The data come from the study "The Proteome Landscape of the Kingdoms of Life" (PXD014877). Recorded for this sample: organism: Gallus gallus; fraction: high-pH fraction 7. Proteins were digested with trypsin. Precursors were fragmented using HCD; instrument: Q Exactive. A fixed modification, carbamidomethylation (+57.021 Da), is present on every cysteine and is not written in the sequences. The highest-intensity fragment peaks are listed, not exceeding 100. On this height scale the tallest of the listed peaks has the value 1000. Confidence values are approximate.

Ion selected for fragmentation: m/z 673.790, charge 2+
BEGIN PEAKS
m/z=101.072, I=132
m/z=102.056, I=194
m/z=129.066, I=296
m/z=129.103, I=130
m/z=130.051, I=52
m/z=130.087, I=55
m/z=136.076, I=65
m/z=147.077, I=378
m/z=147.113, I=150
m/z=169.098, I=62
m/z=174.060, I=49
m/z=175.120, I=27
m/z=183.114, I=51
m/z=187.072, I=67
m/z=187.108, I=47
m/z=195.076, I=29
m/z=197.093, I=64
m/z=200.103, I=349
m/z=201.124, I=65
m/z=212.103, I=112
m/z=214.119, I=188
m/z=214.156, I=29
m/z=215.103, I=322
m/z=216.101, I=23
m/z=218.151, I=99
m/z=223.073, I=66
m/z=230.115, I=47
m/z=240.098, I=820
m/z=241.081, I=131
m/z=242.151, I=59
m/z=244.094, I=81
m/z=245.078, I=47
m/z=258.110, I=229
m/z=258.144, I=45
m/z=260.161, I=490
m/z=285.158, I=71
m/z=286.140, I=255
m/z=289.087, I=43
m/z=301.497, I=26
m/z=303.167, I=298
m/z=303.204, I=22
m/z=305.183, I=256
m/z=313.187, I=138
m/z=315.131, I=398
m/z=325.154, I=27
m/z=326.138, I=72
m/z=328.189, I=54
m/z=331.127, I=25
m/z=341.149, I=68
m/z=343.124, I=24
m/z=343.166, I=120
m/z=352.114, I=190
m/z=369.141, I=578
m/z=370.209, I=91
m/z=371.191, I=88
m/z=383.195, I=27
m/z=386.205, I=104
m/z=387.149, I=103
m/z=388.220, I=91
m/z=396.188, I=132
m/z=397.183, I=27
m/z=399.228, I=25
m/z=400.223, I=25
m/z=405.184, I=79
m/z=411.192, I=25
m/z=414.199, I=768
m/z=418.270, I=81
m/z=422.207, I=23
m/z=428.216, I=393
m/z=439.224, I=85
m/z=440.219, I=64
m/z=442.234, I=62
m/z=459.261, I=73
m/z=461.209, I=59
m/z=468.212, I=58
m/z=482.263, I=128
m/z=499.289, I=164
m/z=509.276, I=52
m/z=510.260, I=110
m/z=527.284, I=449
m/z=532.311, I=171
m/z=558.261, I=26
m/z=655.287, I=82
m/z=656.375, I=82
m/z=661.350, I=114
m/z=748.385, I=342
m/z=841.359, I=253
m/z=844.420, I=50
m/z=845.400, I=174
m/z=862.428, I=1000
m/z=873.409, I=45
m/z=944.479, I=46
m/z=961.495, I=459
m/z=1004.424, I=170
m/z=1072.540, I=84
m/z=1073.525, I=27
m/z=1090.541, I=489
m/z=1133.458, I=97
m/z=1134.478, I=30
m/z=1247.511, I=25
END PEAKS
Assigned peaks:
- 147.113: y1
- 841.359: y7
- 1004.424: y8
- 1133.458: y9
- 1247.511: y10
- 214.119: b2
- 343.166: b3
- 129.103: y1-H2O
- 130.087: y1-NH3
- 258.144: y2-H2O
- 197.093: b2-NH3
- 325.154: b3-H2O
- 326.138: b3-NH3
- 102.056: imm. E
- 136.076: imm. Y
Suggested sequence: VNEYGESYEEK (fairly high, 90%)
Formula: C58H83N13O24; Species: Gallus gallus